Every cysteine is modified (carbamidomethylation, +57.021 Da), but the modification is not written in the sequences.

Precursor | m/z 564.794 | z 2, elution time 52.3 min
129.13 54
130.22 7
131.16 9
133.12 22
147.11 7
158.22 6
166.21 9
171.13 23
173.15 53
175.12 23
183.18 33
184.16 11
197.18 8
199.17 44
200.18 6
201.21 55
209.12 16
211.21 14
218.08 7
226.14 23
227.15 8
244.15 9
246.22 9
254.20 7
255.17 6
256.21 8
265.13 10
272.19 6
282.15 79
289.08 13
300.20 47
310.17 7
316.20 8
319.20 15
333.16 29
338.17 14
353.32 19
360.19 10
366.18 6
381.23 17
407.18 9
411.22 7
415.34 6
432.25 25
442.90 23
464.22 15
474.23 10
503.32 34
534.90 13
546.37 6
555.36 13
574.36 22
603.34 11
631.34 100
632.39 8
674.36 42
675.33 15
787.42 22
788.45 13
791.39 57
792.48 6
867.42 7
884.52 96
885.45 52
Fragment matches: 175.12: y1 +R; 333.16: y3 +GT; 432.25: y4 +V; 503.32: y5 +A; 574.36: y6 +A; 631.34: y7 +G; 791.39: y8 +C; 338.17: b3 +[Gln->pyro-Glu]-QLL; 555.36: b5 +CG; 158.22: y1-NH3; 415.34: y4-NH3; 197.18: a2; 310.17: a3; 632.39: y7 isotope; 792.48: y8 isotope
Assignment: [Gln->pyro-Glu]-QLLCGAAVGTR, 0.99
PTMs: cyclisation to pyroglutamate on the N-terminus
Chemical formula: C47H81N15O15S
Share of listed intensity explained: 26%
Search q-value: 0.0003
From protein: Inosine-5'-monophosphate dehydrogenase 1 (IMPDH1, P20839)
Residues: 243-253
Taxon: Homo sapiens
Neutral mass: 1127.573 Da
Residues whose order the peaks leave open: Q1-L3, G9-T10

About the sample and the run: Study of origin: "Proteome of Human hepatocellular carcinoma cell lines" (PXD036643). The biological source of the sample is Homo sapiens. The sample: run type: fraction series; strain: HCCLM3; material: cultured cells; health: hepatocellular carcinoma; medium: DMEM with 10% fetal bovine serum; extract: whole-cell lysate tryptic peptides, high-pH reversed-phase fractionated; fraction: 4. Digestion enzyme: trypsin. Which instrument and fragmentation? Q Exactive HF and HCD. Fragment m/z values are accurate only to about 0.5.